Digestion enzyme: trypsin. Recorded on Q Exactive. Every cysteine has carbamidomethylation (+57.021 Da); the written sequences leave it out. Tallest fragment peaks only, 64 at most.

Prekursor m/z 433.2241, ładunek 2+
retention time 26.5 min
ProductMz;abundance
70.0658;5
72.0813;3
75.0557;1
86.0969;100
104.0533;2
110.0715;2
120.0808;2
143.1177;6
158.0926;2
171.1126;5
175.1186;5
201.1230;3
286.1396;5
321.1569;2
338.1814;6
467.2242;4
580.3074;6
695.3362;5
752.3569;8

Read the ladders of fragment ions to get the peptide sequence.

Precursor (2+) at m/z 433.2241: neutral mass 864.434 Da.

y ladder, starting at 19.018 for water plus a proton, read from the C-terminus:
y1 175.1186: +156.1008 = R
y2 338.1814: +163.0628 = Y
y3 467.2242: +129.0428 = E
y4 580.3074: +113.0832 = L/I
y5 695.3362: +115.0288 = D
y6 752.3569: +57.0207 = G
From the last y ion to the intact peptide (MH+): 113.08 = L/I

In the b series, reading runs from the N-terminus and begins at a proton (1.007):
b2 171.1126: +170.1053 = a gap that may be A + V, or G + L/I (this step gives no order)
b3 286.1396: +115.0270 = D

The peptide in the match is LGDIEYR, at 864.434 Da by calculation. The ladders do not distinguish L from I.

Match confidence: 0.99
What each peak is:
86.0969  imm L/I
143.1177  a2
158.0926  y1-NH3
171.1126  b2
175.1186  y1
286.1396  b3
321.1569  y2-NH3
338.1814  y2
467.2242  y3
580.3074  y4
695.3362  y5
752.3569  y6